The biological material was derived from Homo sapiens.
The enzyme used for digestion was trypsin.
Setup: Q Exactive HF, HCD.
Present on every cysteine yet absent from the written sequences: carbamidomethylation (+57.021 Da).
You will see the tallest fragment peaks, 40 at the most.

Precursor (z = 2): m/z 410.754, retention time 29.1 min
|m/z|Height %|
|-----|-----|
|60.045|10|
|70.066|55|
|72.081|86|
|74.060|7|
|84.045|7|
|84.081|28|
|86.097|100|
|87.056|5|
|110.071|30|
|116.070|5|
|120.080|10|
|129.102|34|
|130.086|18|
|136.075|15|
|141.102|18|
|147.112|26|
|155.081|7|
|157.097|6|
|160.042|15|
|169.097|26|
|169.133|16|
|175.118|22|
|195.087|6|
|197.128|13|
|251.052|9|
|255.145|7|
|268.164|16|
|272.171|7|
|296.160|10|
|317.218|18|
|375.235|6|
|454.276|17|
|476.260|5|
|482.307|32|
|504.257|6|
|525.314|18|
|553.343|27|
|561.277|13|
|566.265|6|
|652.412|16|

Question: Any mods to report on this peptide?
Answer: No modification to report.

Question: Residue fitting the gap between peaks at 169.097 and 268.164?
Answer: For a gap of 99.067, the match is valine (V), with residue mass 99.068.

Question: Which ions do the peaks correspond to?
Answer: 175.12 (y1 +R); 272.17 (y2 +P); 482.31 (y4 +PL); 553.34 (y5 +A); 652.41 (y6 +V); 375.24 (y7 2+ +P); 169.10 (b2 +AP); 268.16 (b3 +V); 255.15 (y2-NH3); 141.10 (a2); 169.13 (PV-CO internal); 197.13 (PV internal); 70.07 (immonium P); 72.08 (immonium V); 86.10 (immonium L/I)

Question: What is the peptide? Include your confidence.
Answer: APVAPLPR (prob. 99%)